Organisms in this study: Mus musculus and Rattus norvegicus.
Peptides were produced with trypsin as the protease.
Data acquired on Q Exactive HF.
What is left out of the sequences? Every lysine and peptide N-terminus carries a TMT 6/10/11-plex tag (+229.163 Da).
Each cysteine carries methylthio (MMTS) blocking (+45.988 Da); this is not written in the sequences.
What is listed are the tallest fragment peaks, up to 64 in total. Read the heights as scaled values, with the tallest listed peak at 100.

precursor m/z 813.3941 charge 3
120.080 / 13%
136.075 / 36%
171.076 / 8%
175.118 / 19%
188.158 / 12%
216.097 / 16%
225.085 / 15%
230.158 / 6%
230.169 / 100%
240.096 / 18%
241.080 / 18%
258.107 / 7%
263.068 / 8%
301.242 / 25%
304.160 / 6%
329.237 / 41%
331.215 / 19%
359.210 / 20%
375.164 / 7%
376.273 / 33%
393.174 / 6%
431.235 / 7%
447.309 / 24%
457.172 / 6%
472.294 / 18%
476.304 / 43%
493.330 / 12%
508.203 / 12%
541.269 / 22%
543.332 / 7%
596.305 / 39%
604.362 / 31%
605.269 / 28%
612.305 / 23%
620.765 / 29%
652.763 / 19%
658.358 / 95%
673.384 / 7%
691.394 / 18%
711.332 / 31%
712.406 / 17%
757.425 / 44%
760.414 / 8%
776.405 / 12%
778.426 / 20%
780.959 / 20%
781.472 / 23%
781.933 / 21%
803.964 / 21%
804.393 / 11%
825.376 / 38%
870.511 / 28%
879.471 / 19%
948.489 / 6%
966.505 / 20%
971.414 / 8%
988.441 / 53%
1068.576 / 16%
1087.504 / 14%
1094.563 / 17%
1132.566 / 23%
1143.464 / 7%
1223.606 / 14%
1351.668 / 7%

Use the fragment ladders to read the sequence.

A precursor at m/z 813.3941 with charge 3+ means a neutral mass of 2437.160 Da.

y ladder as read from the C-terminus, with water plus a proton (19.018) as the base:
y1 376.273: +357.255 = K(+229.16)
y2 447.309: +71.036 = A
y3 596.305: +148.996 = C(+45.99)
y4 711.332: +115.027 = D
y5 825.376: +114.044 = N
y6 988.441: +163.065 = Y
y7 1087.504: +99.063 = V
The last y ion falls 1350.66 short of MH+, which corresponds to an open gap

Starting from a proton (1.007), the b series reads from the N-terminus:
b1 329.237: +328.230 = V with the terminal +229.16
b2 476.304: +147.067 = F
b3 604.362: +128.058 = Q
b4 691.394: +87.032 = S
b5 778.426: +87.032 = S
b6 879.471: +101.045 = T
b7 966.505: +87.034 = S
b8 1094.563: +128.058 = Q
b9 1223.606: +129.043 = E
b10 1351.668: +128.062 = Q

The matched sequence, VFQSSTSQEQVYNDCAK, has a theoretical mass of 2437.166 Da.

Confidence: firm
Fragment annotation: 230.169 tag ion, 988.441 y6, 476.304 b2, 329.237 b1, 596.305 y3, 825.376 y5, 136.075 Y immonium, 376.273 y1, 604.362 b3, 711.332 y4, 301.242 a1, 447.309 y2, 966.505 b7, 778.426 b5, 879.471 b6, 240.096 internal QE-H2O, 691.394 b4, 1094.563 b8, 216.097 internal QS, 1087.504 y7, 1223.606 b9, 120.080 F immonium, 971.414 y6-NH3, 760.414 b5-H2O, 673.384 b4-H2O, 1351.668 b10, 258.107 internal QE, 948.489 b7-H2O